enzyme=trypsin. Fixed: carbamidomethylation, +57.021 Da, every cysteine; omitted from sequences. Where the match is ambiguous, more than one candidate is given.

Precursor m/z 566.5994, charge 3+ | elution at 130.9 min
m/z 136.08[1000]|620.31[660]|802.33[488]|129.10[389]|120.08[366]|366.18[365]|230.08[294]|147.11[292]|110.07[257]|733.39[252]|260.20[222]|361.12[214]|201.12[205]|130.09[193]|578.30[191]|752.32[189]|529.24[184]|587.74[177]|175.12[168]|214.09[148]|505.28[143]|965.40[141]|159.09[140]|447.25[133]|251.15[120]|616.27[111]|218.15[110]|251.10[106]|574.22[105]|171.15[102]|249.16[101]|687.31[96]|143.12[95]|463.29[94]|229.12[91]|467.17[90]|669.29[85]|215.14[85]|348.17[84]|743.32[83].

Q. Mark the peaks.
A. y(1) +K (147.11) | y(2) +L (260.20) | y(4) +NM (505.28) | y(5) +D (620.31) | y(6) +I (733.39) | b(2) +DL (229.12) | b(3) +H (366.18) | b(4) +Y (529.24) | b(5) +S (616.27) | b(6) +A (687.31) | b(7) +D (802.33) | b(8) +Y (965.40) | y(1)-H2O (129.10) | y(1)-NH3 (130.09) | b(3)-H2O (348.17) | b(6)-H2O (669.29) | a(2) (201.12) | internal-DN (230.08) | internal-YS (251.10) | internal-LH (251.15) | internal-DNM (361.12) | imm(H) (110.07) | imm(Y) (136.08)

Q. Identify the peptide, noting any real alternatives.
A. DLHYSADYIDNMLK
Estimated probability: 0.99

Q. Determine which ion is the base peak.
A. For m/z 136.08, the assignment is imm(Y): the immonium ion of tyrosine.